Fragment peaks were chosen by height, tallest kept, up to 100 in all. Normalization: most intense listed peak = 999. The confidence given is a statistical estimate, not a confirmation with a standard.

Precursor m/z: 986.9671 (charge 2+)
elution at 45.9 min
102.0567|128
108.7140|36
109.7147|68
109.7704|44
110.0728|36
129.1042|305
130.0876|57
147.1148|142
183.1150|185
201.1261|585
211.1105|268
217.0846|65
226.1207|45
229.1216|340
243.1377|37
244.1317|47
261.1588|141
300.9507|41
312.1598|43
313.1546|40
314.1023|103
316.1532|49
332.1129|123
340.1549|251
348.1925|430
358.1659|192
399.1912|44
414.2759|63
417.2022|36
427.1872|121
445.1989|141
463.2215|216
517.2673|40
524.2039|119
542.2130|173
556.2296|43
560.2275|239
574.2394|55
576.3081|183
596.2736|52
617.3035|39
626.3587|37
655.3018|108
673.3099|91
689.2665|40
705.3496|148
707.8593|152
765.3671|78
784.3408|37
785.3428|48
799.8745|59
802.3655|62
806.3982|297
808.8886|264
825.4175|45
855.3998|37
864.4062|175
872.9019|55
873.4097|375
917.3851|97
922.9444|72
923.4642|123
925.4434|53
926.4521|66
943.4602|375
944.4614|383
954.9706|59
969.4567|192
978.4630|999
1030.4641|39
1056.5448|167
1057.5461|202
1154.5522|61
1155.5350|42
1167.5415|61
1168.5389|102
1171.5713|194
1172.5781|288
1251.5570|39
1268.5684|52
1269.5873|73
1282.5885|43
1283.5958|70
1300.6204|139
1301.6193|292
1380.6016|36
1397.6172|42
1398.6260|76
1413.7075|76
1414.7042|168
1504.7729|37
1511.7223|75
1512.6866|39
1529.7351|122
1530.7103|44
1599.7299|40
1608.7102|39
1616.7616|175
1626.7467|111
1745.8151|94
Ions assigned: 147.1148 (y1 +K), 261.1588 (y2 +N), 348.1925 (y3 +S), 463.2215 (y4 +D), 576.3081 (y5 +L), 705.3496 (y6 +E), 806.3982 (y7 +T), 943.4602 (y8 +H), 1056.5448 (y9 +I), 1171.5713 (y10 +D), 1300.6204 (y11 +E), 1413.7075 (y12 +L), 872.9019 (y15(2+) +ESD), 229.1216 (b2 +EV), 358.1659 (b3 +E), 445.1989 (b4 +S), 560.2275 (b5 +D), 673.3099 (b6 +L), 917.3851 (b8 +ED), 1030.4641 (b9 +I), 1167.5415 (b10 +H), 1268.5684 (b11 +T), 1397.6172 (b12 +E), 129.1042 (y1-18), 130.0876 (y1-17), 244.1317 (y2-17), 925.4434 (y8-18), 1154.5522 (y10-17), 1283.5958 (y11-17), 799.8745 (y14-17(2+)), 211.1105 (b2-18), 340.1549 (b3-18), 427.1872 (b4-18), 542.2130 (b5-18), 655.3018 (b6-18), 784.3408 (b7-18), 102.0567 (a1), 201.1261 (a2), 417.2022 (a4), 217.0846 (internal ES), 243.1377 (internal LE), 314.1023 (internal ESD-18), 316.1532 (internal VES), 332.1129 (internal ESD), 110.0728 (imm. H), 944.4614 (y8 M+1), 1057.5461 (y9 M+1)
Possible peptides:
* EVESDLEDIHTELDSNK (confidence 0.99)
Chemical formula: C81H129N21O36
Precursor error: +14.6 ppm
Cleavages seen: 15 of 16
Precursor neutral mass: 1971.920 Da
Stretches of unproven order: E1-V2

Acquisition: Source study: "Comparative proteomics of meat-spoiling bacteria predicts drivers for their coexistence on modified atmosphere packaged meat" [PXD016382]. Sample details: material: bacterial cells; medium: meat simulation medium; time: exponential growth phase. Proteins were proteolysed with trypsin. Data were collected with HCD fragmentation on Q Exactive HF-X.